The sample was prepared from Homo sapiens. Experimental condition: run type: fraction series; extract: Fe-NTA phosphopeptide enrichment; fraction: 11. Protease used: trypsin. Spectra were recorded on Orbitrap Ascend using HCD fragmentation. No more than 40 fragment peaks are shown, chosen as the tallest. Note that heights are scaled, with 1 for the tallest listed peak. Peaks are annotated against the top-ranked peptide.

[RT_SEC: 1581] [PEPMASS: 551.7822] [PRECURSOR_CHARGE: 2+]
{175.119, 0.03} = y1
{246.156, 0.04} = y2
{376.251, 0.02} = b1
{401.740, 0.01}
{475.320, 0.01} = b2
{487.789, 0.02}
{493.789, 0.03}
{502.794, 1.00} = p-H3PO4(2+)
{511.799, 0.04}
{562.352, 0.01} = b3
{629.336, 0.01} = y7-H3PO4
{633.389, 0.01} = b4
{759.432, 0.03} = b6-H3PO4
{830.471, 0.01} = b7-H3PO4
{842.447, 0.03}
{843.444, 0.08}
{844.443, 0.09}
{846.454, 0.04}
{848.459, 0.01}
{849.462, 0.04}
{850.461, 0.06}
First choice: [TMTpro]-AVSAGS[Phospho]AR (0.99)
Mods: a TMTpro tag on the N-terminus and phosphorylation on S6 | Molecular formula: C36[13C]7H77N12[15N]2O17P | Precursor neutral mass: 1101.550 Da